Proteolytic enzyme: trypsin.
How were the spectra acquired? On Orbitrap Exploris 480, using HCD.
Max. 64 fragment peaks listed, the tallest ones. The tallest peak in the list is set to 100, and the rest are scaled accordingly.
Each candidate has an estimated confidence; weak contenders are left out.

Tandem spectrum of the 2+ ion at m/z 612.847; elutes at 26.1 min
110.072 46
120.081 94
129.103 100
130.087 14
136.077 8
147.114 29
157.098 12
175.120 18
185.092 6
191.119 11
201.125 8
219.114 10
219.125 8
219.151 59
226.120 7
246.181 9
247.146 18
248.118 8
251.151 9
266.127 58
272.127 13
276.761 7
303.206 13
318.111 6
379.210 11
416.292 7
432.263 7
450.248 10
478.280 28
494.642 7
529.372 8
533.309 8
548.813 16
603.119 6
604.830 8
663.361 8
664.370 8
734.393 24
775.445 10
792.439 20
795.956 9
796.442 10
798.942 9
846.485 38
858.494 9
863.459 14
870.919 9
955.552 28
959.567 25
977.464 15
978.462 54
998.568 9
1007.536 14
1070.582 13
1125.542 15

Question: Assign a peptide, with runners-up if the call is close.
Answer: AGHLAMDILGVK - 0.99

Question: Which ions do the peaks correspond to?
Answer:
* 110.07 = imm. H
* 129.10 = y1-H2O
* 130.09 = y1-NH3
* 147.11 = y1
* 246.18 = y2
* 248.12 = b3-H2O
* 266.13 = b3
* 303.21 = y3
* 318.11 = int. AMD
* 379.21 = b4
* 416.29 = y4
* 450.25 = b5
* 529.37 = y5
* 548.81 = y10^2
* 775.45 = y7
* 846.49 = y8
* 959.57 = y9

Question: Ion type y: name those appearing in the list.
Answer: y1, y2, y3, y4, y5, y7, y8, y9 and y10.

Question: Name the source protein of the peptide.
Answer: FmdE, Molybdenum formylmethanofuran dehydrogenase operon protein (DEACI_1467, A0A8S0XBR2), residues 35 to 46.

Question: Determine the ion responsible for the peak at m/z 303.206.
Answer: You are looking at y3 at m/z 303.206, which corresponds to the last 3 residues (GVK), charge 1+.